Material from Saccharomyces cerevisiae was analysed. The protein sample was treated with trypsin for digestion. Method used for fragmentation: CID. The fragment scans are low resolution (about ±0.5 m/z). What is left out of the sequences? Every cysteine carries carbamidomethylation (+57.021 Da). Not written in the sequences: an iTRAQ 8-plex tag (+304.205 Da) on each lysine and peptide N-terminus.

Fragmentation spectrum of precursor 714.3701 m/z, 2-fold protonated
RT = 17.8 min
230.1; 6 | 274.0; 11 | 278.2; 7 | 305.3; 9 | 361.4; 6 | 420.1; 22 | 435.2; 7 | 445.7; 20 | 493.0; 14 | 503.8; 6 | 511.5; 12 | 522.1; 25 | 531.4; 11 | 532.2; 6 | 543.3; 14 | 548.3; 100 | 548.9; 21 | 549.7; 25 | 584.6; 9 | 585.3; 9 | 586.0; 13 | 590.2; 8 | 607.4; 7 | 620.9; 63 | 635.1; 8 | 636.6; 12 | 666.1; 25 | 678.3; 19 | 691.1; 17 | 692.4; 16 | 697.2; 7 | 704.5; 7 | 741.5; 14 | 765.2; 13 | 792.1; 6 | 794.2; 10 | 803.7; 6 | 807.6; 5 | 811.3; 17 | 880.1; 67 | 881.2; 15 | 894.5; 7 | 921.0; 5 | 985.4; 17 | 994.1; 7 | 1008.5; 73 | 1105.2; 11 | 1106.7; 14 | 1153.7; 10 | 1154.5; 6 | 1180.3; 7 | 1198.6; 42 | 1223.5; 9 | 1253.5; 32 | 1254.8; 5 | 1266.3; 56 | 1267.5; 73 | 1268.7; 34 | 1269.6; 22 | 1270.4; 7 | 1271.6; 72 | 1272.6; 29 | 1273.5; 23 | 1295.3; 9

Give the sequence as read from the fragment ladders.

Precursor: m/z 714.3701; charge: 2+; neutral mass: 1426.726 Da.

In the y series, reading runs from the C-terminus and begins at water plus a proton (19.018):
y? 435.2: +416.2 = a stretch of undetermined residues
y? 548.3: +113.1 = L/I
y? 1008.5: +460.2 = a stretch of undetermined residues
From the last y ion up to MH+: 419.2 = D with the terminal +304.21

Start at 1.007 (a proton) and follow the b series from the N-terminus:
b1 420.1: +419.1 = D with the terminal +304.21
b? 765.2: +345.1 = a stretch of undetermined residues
b? 880.1: +114.9 = D
b? 1106.7: +226.6 = maybe L/I + L/I
b? 1253.5: +146.8 = F
Subtract the last b ion from the whole peptide (MH+, less water): 156.2 = R

Between the cleavages of b 1106.7 and y 435.2, by the precursor mass: 113.2 = L/I

So far the sequence reads D[gap 345.1]DLLFR, with masses in place of the unread parts. L stands for leucine or isoleucine, which have the same mass.

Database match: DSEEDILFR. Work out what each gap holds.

The gap of 345.1 is SEE, calculated 345.117.
The peptide's calculated mass is 1426.725 Da.

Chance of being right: 99%
Peak identities:
b1 420.1
y3 435.2
y4 548.3
b4 765.2
b5 880.1
b5 13C 881.2
y8 1008.5
b7 1106.7
b8 1253.5